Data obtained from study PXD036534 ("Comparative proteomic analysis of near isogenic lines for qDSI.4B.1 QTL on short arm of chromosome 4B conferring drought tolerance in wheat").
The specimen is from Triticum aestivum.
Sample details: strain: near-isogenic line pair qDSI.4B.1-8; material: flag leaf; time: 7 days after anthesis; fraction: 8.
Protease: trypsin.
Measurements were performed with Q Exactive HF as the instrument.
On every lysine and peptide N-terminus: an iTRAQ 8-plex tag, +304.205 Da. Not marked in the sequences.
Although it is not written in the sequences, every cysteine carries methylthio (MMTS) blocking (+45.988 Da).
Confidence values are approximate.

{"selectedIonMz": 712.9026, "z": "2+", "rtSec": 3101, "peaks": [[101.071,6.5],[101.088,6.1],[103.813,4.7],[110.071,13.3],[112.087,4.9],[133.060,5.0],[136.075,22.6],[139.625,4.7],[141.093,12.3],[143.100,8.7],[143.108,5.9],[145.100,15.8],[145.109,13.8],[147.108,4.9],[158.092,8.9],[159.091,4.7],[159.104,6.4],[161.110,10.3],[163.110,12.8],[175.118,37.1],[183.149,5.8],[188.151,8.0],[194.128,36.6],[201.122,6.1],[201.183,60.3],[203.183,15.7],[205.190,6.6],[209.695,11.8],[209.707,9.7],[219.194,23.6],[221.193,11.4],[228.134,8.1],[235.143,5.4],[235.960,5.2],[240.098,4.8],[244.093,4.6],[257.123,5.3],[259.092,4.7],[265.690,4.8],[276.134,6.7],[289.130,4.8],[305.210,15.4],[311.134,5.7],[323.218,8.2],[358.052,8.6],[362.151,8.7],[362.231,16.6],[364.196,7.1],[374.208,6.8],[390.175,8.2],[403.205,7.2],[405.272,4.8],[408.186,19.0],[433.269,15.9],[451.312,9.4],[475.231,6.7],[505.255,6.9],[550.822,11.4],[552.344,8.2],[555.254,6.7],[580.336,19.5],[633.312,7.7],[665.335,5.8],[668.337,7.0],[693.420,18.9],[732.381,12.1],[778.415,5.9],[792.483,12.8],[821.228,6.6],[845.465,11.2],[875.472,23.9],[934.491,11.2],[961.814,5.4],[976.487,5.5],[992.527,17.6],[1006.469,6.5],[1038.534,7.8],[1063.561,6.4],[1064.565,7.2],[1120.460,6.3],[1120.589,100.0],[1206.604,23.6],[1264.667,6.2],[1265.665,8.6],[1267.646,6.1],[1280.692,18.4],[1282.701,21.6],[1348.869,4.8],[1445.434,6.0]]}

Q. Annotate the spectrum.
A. {"175.12": "y1+", "505.26": "y4+", "633.31": "y5+", "732.38": "y6+", "845.47": "y7+", "992.53": "y8+", "1063.56": "y9+", "362.23": "b1+", "433.27": "b2+", "580.34": "b3+", "693.42": "b4+", "792.48": "b5+", "158.09": "y1-NH3+", "289.13": "y2-NH3+", "405.27": "a2+", "552.34": "a3+", "101.07": "Imm-Q", "112.09": "Imm-R-NH3", "305.21": "tag ion", "1064.57": "y9+ iso1"}

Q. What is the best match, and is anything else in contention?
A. GAFLVQQAMR 99%

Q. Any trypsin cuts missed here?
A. No, none.

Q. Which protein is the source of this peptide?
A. RING-type domain-containing protein (LOC123077186, A0A3B6GR64), residues 189 to 198 (other genes whose proteins hold it: 3).

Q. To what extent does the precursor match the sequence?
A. Error in ppm: -0.4 (calculated m/z 712.9029).

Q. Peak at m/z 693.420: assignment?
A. At m/z 693.420: b4+, corresponding to the first 4 residues (GAFL), charge 1+.